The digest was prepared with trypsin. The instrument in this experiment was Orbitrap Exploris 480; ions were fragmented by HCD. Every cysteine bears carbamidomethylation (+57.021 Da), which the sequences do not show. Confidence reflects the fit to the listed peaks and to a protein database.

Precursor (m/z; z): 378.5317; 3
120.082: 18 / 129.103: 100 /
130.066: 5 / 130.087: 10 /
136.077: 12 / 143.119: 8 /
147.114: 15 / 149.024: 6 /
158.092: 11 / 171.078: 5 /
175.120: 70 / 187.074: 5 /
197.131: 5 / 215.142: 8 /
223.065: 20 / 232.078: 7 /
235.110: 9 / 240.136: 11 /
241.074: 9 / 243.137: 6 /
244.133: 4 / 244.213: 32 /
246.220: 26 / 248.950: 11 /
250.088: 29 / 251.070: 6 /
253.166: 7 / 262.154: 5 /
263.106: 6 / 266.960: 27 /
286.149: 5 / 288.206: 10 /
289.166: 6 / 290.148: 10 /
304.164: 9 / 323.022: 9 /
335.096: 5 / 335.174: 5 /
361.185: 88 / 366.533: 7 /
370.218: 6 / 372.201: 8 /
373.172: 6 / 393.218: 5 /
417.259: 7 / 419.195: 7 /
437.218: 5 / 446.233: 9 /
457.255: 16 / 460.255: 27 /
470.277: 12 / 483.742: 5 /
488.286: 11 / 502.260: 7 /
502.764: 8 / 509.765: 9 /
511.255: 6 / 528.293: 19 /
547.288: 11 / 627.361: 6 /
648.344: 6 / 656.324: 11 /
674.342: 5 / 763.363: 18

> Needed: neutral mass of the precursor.
1132.573 Da, calculated as (m/z − 1.00728) × 3.

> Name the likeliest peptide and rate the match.
LEKDTSVADR (near certain, 99%)

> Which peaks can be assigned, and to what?
158.092: y1-NH3; 175.120: y1; 215.142: a2; 243.137: b2; 290.148: y2; 361.185: y3; 373.172: int. EKD; 446.233: y8²⁺; 460.255: y4; 547.288: y5; 656.324: b6-H2O; 674.342: b6; 763.363: y7

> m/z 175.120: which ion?
For m/z 175.120, the assignment is y1: the last residue (R), charge 1+.

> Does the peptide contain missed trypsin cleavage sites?
1 missed: after K3.

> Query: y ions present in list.
y1, y2, y3, y4, y5, y7 and y8.

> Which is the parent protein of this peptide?
Pre-mRNA cleavage factor Im 25 kDa subunit 2 (CFIS2, Q8GXS3), residues 24 to 33; it is shared, with other genes numbering 1.